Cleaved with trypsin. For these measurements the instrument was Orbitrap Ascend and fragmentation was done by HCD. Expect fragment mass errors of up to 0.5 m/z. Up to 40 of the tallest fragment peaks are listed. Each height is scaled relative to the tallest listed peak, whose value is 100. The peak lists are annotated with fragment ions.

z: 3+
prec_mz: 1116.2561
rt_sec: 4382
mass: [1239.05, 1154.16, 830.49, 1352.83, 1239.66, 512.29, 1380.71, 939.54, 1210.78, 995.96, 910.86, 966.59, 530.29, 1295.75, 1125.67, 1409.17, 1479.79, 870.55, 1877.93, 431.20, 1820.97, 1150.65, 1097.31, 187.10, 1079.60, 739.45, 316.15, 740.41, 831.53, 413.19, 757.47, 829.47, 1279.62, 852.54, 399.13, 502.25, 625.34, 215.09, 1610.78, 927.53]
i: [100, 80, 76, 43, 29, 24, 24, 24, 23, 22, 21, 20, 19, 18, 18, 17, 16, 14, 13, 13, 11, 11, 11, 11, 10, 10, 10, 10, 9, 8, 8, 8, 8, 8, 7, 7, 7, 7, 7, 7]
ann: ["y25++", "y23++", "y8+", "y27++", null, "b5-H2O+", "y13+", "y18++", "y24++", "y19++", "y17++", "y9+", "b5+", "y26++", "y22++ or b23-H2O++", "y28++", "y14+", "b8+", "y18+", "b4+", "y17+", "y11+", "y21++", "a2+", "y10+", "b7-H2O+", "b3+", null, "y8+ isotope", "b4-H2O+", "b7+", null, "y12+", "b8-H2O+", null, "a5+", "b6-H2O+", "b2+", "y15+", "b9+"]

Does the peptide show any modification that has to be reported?
Yes, it has a heavy SILAC label on K25 and a heavy SILAC label on R33.

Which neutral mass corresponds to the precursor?
3345.746 Da, calculated as (m/z − 1.00728) × 3.

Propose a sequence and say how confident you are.
TITDVINIGIGGSDLGPLMVTEALK[+8.0142]PYSSGGPR[+10.0083]
P(correct): 99%